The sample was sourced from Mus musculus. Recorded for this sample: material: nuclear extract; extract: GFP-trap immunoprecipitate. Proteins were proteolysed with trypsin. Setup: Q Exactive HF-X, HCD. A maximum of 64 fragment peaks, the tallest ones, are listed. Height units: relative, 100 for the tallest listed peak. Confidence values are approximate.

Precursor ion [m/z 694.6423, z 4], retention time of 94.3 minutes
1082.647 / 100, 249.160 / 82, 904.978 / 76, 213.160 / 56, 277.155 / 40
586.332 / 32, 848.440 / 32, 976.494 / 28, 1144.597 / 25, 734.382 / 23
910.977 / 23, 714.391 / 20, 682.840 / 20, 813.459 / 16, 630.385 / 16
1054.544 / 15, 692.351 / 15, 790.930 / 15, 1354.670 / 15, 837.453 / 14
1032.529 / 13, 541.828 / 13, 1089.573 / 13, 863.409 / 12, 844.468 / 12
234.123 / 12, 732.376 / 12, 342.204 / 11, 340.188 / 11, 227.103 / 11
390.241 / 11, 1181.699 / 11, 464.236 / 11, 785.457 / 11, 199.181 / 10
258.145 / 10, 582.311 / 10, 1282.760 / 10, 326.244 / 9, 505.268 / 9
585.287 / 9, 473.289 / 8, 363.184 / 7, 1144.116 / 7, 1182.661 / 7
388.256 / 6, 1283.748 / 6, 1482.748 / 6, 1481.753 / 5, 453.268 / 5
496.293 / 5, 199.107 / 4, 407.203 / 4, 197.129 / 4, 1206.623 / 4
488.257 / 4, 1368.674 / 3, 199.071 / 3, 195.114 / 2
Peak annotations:
mz,ion
388.256,y3 +LQK
630.385,y5 +EL
1082.647,y9
541.828,y9(2+)
1282.760,y11 +TV
1144.116,y20(2+)
213.160,b2 +VL
326.244,b3 +L
258.145,y2-17
785.457,y14-18(2+)
340.188,int(PEL)
390.241,int(LLY)
407.203,int(PAHT)
453.268,int(PELI)
582.311,int(PELIE)
Matches: {"VLLYLMSPRDPAHTVPELIELLQK": 0.90}
Modifications: none
Chemical formula: C128H211N31O35S
Explained intensity: 29%
Bond coverage: 7 of 23
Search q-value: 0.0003
Protein match: Pumilio homolog 3 (Pum3, Q8BKS9)
Position in protein: 440-463
Neutral mass: 2774.540 Da
Residues the ladder does not order: V1-L2, L5-H13, T14-V15, P16-I19, E20-L21, L22-K24